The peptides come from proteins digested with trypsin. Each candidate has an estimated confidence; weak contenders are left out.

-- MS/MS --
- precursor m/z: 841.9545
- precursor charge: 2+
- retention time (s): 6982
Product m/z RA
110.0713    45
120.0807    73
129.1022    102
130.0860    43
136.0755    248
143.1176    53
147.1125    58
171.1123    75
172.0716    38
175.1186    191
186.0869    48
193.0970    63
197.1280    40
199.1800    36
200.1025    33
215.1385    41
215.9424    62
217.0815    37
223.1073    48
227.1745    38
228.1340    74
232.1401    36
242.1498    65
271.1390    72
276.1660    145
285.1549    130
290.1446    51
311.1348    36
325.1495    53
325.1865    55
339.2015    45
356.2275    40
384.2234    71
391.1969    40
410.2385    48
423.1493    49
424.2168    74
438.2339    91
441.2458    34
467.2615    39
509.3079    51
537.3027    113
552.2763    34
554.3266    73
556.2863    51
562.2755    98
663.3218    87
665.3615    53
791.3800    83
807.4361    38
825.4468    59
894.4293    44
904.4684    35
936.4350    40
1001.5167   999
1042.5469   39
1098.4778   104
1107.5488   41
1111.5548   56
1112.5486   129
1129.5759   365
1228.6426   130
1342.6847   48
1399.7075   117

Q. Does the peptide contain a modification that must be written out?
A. Yes: carbamidomethylation on C13.

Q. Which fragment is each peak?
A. 175.1186 y1, 232.1401 y2, 562.2755 y5, 663.3218 y6, 791.3800 y7, 904.4684 y8, 1001.5167 y9, 1129.5759 y10, 1228.6426 y11, 1342.6847 y12, 1399.7075 y13, 171.1123 b2, 554.3266 b6, 1111.5548 y10-H2O, 1112.5486 y10-NH3, 556.2863 y10-H2O²⁺, 438.2339 b5-NH3, 537.3027 b6-NH3, 665.3615 b7-NH3, 143.1176 a2, 172.0716 internal GN, 199.1800 internal II-CO, 227.1745 internal II, 228.1340 internal VQ, 242.1498 internal IQ, 271.1390 internal GNV, 285.1549 internal IGN, 325.1865 internal VQP, 339.2015 internal QPI, 384.2234 internal IGNV, 467.2615 internal QPIQ

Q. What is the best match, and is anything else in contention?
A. GIIGNVQPIQTGC(+57.02)LGR (almost certain)

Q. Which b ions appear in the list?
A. b2 and b6.